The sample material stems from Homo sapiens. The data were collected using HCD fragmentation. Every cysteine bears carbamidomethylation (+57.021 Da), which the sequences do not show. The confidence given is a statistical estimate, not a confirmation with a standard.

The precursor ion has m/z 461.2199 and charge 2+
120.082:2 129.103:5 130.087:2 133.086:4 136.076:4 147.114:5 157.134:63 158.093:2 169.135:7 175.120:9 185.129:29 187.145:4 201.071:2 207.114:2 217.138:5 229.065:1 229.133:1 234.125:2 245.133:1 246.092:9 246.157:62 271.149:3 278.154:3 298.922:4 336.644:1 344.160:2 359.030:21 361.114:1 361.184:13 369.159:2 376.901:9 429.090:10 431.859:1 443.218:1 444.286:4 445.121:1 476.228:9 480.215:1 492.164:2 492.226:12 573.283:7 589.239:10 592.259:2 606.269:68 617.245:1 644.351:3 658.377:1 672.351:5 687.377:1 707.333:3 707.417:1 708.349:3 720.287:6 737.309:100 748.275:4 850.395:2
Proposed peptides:
#1 ALMNMDAR [99%]
Modified residues: none; Theoretical neutral mass: 920.4208 Da; Precursor error: +4.8 ppm; Bonds covered: 7 of 7; Neutral mass: 920.425 Da; Order taken from the database: none
Peak identities: {"a2": 157.134, "y1-NH3": 158.093, "y1": 175.120, "b2": 185.129, "internal-LM-CO": 217.138, "y2-NH3": 229.133, "internal-LM": 245.133, "internal-MN": 246.092, "y2": 246.157, "y3-NH3": 344.160, "y3": 361.184, "y6(2+)": 369.159, "y4": 492.226, "y5-NH3": 589.239, "y5": 606.269, "y6-NH3": 720.287, "y6": 737.309, "y7": 850.395}